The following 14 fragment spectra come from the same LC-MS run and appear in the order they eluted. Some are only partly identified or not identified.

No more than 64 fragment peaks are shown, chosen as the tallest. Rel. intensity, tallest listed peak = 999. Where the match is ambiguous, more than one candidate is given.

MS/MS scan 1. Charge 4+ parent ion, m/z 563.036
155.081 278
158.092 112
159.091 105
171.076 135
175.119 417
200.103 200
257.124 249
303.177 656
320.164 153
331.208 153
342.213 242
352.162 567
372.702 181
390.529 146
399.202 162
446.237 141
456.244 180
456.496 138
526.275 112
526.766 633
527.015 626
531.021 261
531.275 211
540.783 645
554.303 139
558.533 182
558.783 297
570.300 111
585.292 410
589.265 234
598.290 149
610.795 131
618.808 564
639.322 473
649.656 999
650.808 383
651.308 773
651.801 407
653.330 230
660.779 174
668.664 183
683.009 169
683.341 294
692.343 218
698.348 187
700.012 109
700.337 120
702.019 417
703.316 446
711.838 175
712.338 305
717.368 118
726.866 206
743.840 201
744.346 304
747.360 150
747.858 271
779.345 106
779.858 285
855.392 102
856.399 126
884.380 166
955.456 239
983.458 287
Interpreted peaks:
175.119 y1 +R
303.177 y3 +GA
589.265 y6 +GND
585.292 y13++
390.529 y13+++
726.866 y16++ +P(ox)GL
531.021 y22++++
399.202 b8++
540.783 b11++ +P(ox)GL
653.330 b14++ +PGA
717.368 b16++ +AG
649.656 b21+++
668.664 b22+++ +G
692.343 b23+++ +A
158.092 y1-NH3
856.399 y9-NH3
558.533 prec-H2O++++
558.783 prec-NH3++++
200.103 int GAA
257.124 int GAAG
531.275 y22++++ isotope
Call: GAP(ox)GERGRP(ox)GLPGAAGARGNDGAR (prob. 35%)

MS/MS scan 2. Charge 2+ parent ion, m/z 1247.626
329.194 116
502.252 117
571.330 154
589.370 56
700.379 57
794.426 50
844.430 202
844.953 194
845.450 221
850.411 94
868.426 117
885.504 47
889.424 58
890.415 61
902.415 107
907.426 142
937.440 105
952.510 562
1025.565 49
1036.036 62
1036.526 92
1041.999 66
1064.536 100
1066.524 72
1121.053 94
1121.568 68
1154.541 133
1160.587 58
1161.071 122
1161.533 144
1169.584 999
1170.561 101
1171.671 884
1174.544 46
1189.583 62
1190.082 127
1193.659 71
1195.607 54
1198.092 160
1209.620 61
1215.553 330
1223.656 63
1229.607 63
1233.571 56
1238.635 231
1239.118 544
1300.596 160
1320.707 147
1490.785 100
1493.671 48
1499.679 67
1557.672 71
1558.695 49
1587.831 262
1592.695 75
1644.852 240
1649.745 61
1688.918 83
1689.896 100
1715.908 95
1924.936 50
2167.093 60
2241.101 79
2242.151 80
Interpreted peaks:
329.194 y3 +GPR
571.330 y6 +GGK
700.379 y7 +E
885.504 y9 +GK
1223.656 y13
1320.707 y14 +P
1490.785 y16 +P(ox)G
1587.831 y17 +P
794.426 y17++
1644.852 y18 +G
1715.908 y19 +A
1036.036 y23++
1064.536 y24++ +G
2241.101 y25 +P(ox)
1121.053 y25++
1169.584 y26++ +P
1198.092 y27++ +G
850.411 b10
907.426 b11 +G
1174.544 b14 +PP(ox)G
1160.587 b27++
1161.071 y26-NH3++
1189.583 y27-NH3++
889.424 b11-H2O
890.415 b11-NH3
1649.745 b20-NH3
1238.635 prec-H2O++
1239.118 prec-NH3++
1190.082 y27-NH3++ isotope
Call: VGPP(ox)GPSGNAGPP(ox)GPP(ox)GPAGKEGGKGPR (prob. 65%)

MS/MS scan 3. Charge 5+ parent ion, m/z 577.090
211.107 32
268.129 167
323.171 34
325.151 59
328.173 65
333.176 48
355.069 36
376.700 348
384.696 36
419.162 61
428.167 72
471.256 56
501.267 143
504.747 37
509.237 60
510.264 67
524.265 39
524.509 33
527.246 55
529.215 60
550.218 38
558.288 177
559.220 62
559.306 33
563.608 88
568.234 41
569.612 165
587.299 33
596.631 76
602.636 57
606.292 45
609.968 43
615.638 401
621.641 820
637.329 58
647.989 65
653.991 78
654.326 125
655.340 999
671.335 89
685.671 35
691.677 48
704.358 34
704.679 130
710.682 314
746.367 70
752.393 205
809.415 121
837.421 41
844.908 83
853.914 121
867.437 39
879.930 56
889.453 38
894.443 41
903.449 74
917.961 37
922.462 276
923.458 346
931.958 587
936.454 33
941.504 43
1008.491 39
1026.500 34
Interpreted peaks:
333.176 y3 +GEK
501.267 y5 +PA
558.288 y6 +G
655.340 y7 +P
328.173 y7++
752.393 y8 +P
376.700 y8++
809.415 y9 +G
922.462 y10 +P(ox)
510.264 y11++ +P
837.421 y27+++
1026.500 b11
704.358 b15++
853.914 b18++ +P(ox)GE
569.612 b18+++
903.449 b19++ +V
602.636 b19+++
931.958 b20++ +G
621.641 b20+++
653.991 b21+++ +P
691.677 b22+++ +P(ox)
710.682 b23+++ +G
637.329 y7-H2O
509.237 b6-NH3
1008.491 b11-H2O
504.747 b11-H2O++
844.908 b18-H2O++
894.443 b19-H2O++
211.107 int PP(ox)
268.129 int GPP(ox)
323.171 int PGPA
325.151 int GPP(ox)G
654.326 b21+++ isotope
Call: EGGKGPRGETGPAGRP(ox)GEVGPP(ox)GPPGPAGEK (prob. 35%)

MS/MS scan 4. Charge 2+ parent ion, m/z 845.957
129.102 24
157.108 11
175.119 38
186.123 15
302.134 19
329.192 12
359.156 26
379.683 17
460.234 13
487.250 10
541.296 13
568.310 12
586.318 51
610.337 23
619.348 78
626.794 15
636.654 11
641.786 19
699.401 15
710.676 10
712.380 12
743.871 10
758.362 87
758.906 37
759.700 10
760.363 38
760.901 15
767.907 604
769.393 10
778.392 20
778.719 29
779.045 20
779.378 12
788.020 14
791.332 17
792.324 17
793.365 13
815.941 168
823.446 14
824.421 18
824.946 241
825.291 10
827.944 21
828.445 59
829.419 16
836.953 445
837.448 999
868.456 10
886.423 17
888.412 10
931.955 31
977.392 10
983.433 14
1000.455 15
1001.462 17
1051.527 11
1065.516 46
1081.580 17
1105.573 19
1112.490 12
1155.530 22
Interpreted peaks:
175.119 y1 +R
712.380 y8
769.393 y9 +G
868.456 y10 +V
1081.580 y12 +GR
541.296 y12++
619.348 y13++ +R
760.901 y16++ +PGE
610.337 b6
823.446 b8 +GR
758.906 b17++
157.108 y1-H2O
836.953 prec-H2O++
837.448 prec-NH3++
Call: GLPGERGRVGAP(ox)GPAGAR (prob. 30%)

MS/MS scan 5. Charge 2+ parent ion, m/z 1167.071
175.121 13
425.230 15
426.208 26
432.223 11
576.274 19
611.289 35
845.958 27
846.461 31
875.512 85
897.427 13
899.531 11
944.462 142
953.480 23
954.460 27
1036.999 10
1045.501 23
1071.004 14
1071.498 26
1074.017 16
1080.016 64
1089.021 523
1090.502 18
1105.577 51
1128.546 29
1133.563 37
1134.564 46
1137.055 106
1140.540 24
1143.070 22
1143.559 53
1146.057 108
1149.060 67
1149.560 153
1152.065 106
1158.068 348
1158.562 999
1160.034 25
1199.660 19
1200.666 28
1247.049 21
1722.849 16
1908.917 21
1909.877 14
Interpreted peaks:
175.121 y1 +R
432.223 y4 +P(ox)GS
576.274 y6 +GS
1722.849 y19
1908.917 y21 +GE
1089.021 y24++ +GPN
425.230 b4
611.289 b6 +GE
897.427 b10
1080.016 b24++
1071.004 b24-H2O++
1071.498 b24-NH3++
1158.068 prec-H2O++
1158.562 prec-NH3++
Call: RGPNGEAGSAGPP(ox)GPP(ox)GLRGSP(ox)GSR (prob. 30%)

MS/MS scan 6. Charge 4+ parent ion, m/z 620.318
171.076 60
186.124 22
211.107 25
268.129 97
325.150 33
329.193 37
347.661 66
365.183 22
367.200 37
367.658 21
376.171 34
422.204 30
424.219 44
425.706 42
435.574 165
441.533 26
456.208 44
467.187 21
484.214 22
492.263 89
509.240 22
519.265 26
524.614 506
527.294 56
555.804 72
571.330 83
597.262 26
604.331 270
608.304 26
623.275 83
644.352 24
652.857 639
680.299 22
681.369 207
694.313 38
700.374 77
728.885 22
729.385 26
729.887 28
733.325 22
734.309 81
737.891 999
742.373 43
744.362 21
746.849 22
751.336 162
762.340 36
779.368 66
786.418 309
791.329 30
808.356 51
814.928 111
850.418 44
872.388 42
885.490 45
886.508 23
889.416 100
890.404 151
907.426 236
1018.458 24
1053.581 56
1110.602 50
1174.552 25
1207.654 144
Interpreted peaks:
329.193 y3 +GPR
571.330 y6 +GGK
700.374 y7 +E
885.490 y9 +GK
1053.581 y11 +PA
527.294 y11++
1110.602 y12 +G
555.804 y12++
1207.654 y13 +P
604.331 y13++
652.857 y14++ +P
435.574 y14+++
681.369 y15++ +G
737.891 y16++ +P(ox)
492.263 y16+++
786.418 y17++ +P
524.614 y17+++
814.928 y18++ +G
742.373 y25+++
367.200 b4
424.219 b5 +G
608.304 b7 +PS
779.368 b9 +GN
907.426 b11 +AG
1174.552 b14 +PP(ox)G
728.885 y16-H2O++
729.385 y16-NH3++
762.340 b9-NH3
889.416 b11-H2O
890.404 b11-NH3
171.076 int P(ox)G
186.124 int GK
211.107 int PP(ox)
268.129 int GPP(ox)
325.150 int GPP(ox)G
365.183 int PP(ox)GP
422.204 int P(ox)GPPG
484.214 int PSGNAG
729.887 y16-NH3++ isotope
Call: VGPP(ox)GPSGNAGPP(ox)GPPGPAGKEGGKGPR (prob. 80%); VGP(ox)PGPSGNAGPP(ox)GPPGPAGKEGGKGPR (prob. 5%)
Too few site-determining ions to place the modification firmly.

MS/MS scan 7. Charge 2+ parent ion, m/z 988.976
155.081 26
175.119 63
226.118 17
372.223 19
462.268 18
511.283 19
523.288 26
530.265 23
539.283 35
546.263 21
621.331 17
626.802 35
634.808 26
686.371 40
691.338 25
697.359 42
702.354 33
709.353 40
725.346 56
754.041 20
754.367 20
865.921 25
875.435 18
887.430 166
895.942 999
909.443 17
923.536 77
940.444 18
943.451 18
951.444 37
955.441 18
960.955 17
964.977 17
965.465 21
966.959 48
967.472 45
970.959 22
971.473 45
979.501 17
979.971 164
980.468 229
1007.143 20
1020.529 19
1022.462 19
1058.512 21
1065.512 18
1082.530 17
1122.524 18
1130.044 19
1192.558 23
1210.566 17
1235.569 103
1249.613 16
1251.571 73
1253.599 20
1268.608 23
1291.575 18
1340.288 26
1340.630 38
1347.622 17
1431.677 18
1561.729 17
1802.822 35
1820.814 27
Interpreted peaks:
175.119 y1 +R
530.265 y6
686.371 y7 +R
1082.530 y11
626.802 y13++ +P(ox)G
895.942 y19++
725.346 b8
1291.575 b14
1561.729 b17 +RGG
1802.822 b20 +PGS
967.472 y10-H2O
1065.512 y11-NH3
1122.524 y12-NH3
1235.569 y13-NH3
887.430 y19-NH3++
951.444 y20-H2O++
979.971 prec-H2O++
980.468 prec-NH3++
155.081 int GP
539.283 int P(ox)GPTGL
Call: GEP(ox)GPTGLP(ox)GPP(ox)GERGGPGSR (prob. 30%)

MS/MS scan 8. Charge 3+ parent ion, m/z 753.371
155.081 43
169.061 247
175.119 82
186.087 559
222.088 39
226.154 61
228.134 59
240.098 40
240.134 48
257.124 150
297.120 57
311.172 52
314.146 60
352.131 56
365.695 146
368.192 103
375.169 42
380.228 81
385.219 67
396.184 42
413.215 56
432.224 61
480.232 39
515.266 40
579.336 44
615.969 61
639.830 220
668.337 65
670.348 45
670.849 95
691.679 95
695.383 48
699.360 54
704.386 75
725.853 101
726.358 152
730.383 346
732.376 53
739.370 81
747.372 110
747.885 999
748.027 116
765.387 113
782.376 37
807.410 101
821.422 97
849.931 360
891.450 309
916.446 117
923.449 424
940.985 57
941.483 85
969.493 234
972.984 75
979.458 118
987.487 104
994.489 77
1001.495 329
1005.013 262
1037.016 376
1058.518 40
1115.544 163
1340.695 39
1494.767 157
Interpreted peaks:
175.119 y1 +R
432.224 y4 +AGE
730.383 y7 +P(ox)GK
365.695 y7++
916.446 y9 +GE
987.487 y10 +A
1058.518 y11 +A
1115.544 y12 +G
1340.695 y14 +PK
670.849 y14++
699.360 y15++ +G
1494.767 y16 +P
747.885 y16++
821.422 y17++ +F
849.931 y18++ +G
923.449 y19++ +M(ox)
972.984 y20++ +V
1001.495 y21++ +G
1037.016 y22++ +A
691.679 y22+++
186.087 b2 +GQ
257.124 b3 +A
314.146 b4 +G
413.215 b5 +V
739.370 y16-NH3++
891.450 y19-CH4SO++
940.985 y20-CH4SO++
969.493 y21-CH4SO++
1005.013 y22-CH4SO++
169.061 b2-NH3
240.098 b3-NH3
297.120 b4-NH3
396.184 b5-NH3
385.219 a5
747.372 prec-H2O+++
155.081 int PG
226.154 int PK
228.134 int AGV
352.131 int M(ox)GF
375.169 int AGVM(ox)
380.228 int PGPK
941.483 y20-CH4SO++ isotope
Call: GQAGVM(ox)GFPGPKGAAGEP(ox)GKAGER (prob. 75%)

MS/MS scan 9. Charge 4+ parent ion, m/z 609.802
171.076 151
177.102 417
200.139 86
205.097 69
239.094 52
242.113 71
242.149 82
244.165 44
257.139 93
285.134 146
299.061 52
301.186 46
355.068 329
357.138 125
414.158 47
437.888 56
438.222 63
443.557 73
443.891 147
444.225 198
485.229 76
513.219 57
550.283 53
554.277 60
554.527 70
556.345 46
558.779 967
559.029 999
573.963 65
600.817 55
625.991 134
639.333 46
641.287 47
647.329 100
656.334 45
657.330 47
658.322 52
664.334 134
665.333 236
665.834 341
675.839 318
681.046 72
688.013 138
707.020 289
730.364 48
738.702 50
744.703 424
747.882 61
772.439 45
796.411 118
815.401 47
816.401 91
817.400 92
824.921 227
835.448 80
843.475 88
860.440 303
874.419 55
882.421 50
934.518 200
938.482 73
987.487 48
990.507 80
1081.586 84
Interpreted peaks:
244.165 y2 +PK
301.186 y3 +G
647.329 y14++
675.839 y15++ +G
796.411 y17++ +P(ox)K
824.921 y18++ +G
550.283 y18+++
860.440 y19++ +A
573.963 y19+++
938.482 y21++ +GV
625.991 y21+++
664.334 y22+++ +D
688.013 y23+++ +A
707.020 y24+++ +G
744.703 y25+++ +P(ox)
558.779 y25++++
205.097 b2 +GF
554.277 y12-H2O++
816.401 y18-NH3++
987.487 y22-NH3++
177.102 a2
242.113 int P(ox)GA
357.138 int P(ox)GAD
414.158 int P(ox)GADG
559.029 y25++++ isotope
Call: GFP(ox)GADGVAGP(ox)KGPAGERGSP(ox)GPAGPK (prob. 35%)

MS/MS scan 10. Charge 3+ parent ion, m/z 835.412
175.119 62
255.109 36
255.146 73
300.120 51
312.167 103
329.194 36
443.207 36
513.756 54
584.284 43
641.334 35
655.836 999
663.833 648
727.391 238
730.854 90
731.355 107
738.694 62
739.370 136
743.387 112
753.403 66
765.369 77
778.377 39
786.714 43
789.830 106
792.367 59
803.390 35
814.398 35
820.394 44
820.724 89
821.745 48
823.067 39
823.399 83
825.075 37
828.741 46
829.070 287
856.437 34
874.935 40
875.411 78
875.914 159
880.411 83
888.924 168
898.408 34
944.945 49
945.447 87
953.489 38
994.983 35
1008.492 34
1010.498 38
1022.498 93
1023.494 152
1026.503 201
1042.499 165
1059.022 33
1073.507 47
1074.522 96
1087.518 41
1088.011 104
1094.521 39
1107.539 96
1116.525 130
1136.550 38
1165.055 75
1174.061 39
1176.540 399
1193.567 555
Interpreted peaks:
175.119 y1 +R
329.194 y3 +GP
727.391 y7
856.437 y8 +E
1026.503 y10 +P(ox)G
513.756 y10++
655.836 y13++ +AGR
875.914 y18++
753.403 b9
1193.567 b14
739.370 b17++ +AGR
888.924 b20++ +P(ox)GE
1022.498 b23++ +PGL
1088.011 b24++ +M
1116.525 b25++ +G
1165.055 b26++ +P
255.146 y2-NH3
312.167 y3-NH3
443.207 y4-NH3
1008.492 y10-H2O
945.447 y19-NH3++
994.983 y20-NH3++
1023.494 y21-NH3++
1059.022 y22-NH3++
255.109 b4-H2O
1176.540 b14-NH3
730.854 b17-NH3++
880.411 b20-NH3++
1107.539 b25-H2O++
829.070 prec-H2O+++
300.120 int P(ox)GE
731.355 b17-NH3++ isotope
Call: GASGPAGVRGPNGDAGRP(ox)GEPGLMGPR at M+1 (prob. 90%)
PTMs: oxidation on P18; Residues whose order the peaks leave open: G1-R9, G10-D14, A15-R17, P18-G19, P21-L23

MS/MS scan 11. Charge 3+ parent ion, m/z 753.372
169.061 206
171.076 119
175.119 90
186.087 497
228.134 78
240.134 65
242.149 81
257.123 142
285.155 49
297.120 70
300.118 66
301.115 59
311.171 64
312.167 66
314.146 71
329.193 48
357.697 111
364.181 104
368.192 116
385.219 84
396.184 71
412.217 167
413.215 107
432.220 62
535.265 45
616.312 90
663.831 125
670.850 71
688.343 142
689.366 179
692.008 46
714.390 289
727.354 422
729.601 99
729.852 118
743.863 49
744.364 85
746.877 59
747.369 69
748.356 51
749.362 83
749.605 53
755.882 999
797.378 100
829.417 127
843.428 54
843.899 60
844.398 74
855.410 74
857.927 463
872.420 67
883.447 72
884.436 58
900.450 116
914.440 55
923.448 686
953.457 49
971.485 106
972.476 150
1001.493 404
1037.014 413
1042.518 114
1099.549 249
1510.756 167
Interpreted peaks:
175.119 y1 +R
432.220 y4 +AGE
714.390 y7 +PGK
357.697 y7++
843.428 y8 +E
900.450 y9 +G
971.485 y10 +A
1042.518 y11 +A
1099.549 y12 +G
670.850 y14++ +P(ox)K
1510.756 y16 +P(ox)G
755.882 y16++
829.417 y17++ +F
857.927 y18++ +G
923.448 y19++ +M
1001.493 y21++ +GV
1037.014 y22++ +A
186.087 b2 +GQ
257.123 b3 +A
314.146 b4 +G
413.215 b5 +V
746.877 y16-H2O++
914.440 y19-H2O++
169.061 b2-NH3
297.120 b4-NH3
396.184 b5-NH3
385.219 a5
747.369 prec-H2O+++
171.076 int P(ox)G
228.134 int AGV
242.149 int P(ox)K
412.217 int P(ox)GP(ox)K
Call: GQAGVMGFP(ox)GP(ox)KGAAGEPGKAGER (prob. 75%)

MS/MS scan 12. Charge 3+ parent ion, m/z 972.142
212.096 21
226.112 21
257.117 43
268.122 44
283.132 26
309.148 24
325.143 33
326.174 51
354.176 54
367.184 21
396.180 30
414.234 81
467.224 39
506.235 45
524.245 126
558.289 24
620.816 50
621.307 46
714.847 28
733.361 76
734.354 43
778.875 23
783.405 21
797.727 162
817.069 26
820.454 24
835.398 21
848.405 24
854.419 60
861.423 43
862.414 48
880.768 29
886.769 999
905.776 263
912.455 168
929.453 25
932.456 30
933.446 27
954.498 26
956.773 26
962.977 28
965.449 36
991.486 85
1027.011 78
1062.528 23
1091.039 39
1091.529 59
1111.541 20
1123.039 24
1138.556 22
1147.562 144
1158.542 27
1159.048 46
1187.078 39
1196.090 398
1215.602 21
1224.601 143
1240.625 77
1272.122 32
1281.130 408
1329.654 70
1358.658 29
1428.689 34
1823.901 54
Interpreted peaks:
414.234 y4
558.289 y6 +GS
1240.625 y13
620.816 y13++
1428.689 y15 +GM
714.847 y15++
778.875 y16++ +Q
1823.901 y19 +PGL
912.455 y19++
962.977 y20++ +T
991.486 y21++ +G
1027.011 y22++ +A
1062.528 y23++ +A
1091.039 y24++ +G
1147.562 y25++ +P(ox)
1196.090 y26++ +P
1224.601 y27++ +G
1281.130 y28++ +P(ox)
1329.654 y29++ +P
905.776 y30+++ +G
929.453 y31+++ +A
354.176 b5
467.224 b6 +P(ox)
524.245 b7 +G
621.307 b8 +P
734.354 b9 +P(ox)
862.414 b11 +GA
933.446 b12 +A
1358.658 b17
1138.556 y25-H2O++
1187.078 y26-H2O++
1215.602 y27-H2O++
1272.122 y28-H2O++
506.235 b7-H2O
Call: GAAGPP(ox)GPP(ox)GAAGTPGLQGMP(ox)GERGGLGSP(ox)GPK (prob. 70%)

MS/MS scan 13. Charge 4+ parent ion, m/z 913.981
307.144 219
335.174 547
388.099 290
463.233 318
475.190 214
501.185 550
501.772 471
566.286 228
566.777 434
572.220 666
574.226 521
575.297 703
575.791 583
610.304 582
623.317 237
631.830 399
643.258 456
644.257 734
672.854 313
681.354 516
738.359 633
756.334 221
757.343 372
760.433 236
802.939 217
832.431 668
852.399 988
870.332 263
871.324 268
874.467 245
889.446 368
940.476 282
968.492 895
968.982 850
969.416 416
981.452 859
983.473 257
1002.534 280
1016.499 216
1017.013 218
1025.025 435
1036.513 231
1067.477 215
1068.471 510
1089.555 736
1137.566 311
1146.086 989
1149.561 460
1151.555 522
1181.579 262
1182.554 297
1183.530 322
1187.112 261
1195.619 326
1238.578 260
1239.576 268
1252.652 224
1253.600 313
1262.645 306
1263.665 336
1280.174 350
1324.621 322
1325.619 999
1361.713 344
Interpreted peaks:
335.174 y3 +GMK
463.233 y4 +Q
610.304 y5 +F
738.359 y7 +GA
852.399 y8 +N
981.452 y9 +E
1151.555 y11 +GI
1238.578 y12 +S
1325.619 y13 +S
832.431 y16++ +PLK
889.446 y17++ +N
968.492 y19++ +GT
1025.025 y20++ +L
1089.555 y21++ +E
1146.086 y22++ +I
1195.619 y23++ +V
760.433 b7
874.467 b8 +N
1002.534 b9 +Q
501.772 b9++
1149.561 b10 +M(ox)
575.297 b10++
1262.645 b11 +I
631.830 b11++
1361.713 b12 +V
681.354 b12++
1016.499 y20-NH3++
1137.566 y22-NH3++
1187.112 y23-NH3++
566.286 b10-H2O++
566.777 b10-NH3++
623.317 b11-NH3++
672.854 b12-NH3++
1239.576 y12 isotope
Call: KVTFNGLNQM(ox)IVIELGTNPLKSSGIENGAFQGMK at M+1 (prob. 99%)
PTMs: oxidation on M10; Residues whose order the peaks leave open: K1-L7, G16-T17, P19-K21, G24-I25, G28-A29, G32-K34

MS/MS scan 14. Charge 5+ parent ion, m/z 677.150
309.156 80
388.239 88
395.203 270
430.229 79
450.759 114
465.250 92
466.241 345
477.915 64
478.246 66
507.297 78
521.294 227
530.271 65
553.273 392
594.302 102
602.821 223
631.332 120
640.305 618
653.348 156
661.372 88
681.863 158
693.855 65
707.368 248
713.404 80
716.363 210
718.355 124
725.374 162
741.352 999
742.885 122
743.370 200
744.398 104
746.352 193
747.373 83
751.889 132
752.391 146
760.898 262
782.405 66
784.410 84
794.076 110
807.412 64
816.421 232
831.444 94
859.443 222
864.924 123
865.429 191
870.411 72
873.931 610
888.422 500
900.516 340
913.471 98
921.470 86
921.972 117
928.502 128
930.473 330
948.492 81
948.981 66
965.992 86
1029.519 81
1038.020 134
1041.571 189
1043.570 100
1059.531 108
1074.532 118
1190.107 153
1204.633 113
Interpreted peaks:
395.203 y3 +GYR
466.241 y4 +A
553.273 y5 +S
640.305 y6 +S
741.352 y7 +T
888.422 y8 +F
742.885 y13++
816.421 y14++ +F
873.931 y15++ +D
930.473 y16++ +L
965.992 y17++ +A
1038.020 y19++ +GS
388.239 b3 +KMK
713.404 b6 +PLD
928.502 b9 +GSA
1041.571 b10 +L
521.294 b10++
1204.633 b11 +Y
602.821 b11++
653.348 b12++ +T
681.863 b13++ +G
725.374 b14++ +S
760.898 b15++ +A
948.492 b18++ +LDF
1190.107 b22++
831.444 b23+++ +L
870.411 y8-H2O
807.412 y14-H2O++
864.924 y15-H2O++
865.429 y15-NH3++
921.470 y16-H2O++
716.363 b14-H2O++
751.889 b15-H2O++
752.391 b15-H2O++ isotope
921.972 y16-H2O++ isotope
Call: KMKPLDGSALYTGSALDFVRNNLFTSSAGYR at M+2 (prob. 99%)
PTMs: none; Residues whose order the peaks leave open: K1-K3, P4-D6, G7-A9, V19-N22, G29-R31

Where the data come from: The sample originates from Homo sapiens. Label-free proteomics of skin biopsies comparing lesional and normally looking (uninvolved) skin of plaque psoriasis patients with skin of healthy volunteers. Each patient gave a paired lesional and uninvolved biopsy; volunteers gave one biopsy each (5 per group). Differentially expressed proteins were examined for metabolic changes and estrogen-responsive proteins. Digestion of the proteins employed trypsin. Recorded with HCD fragmentation (instrument: Q Exactive).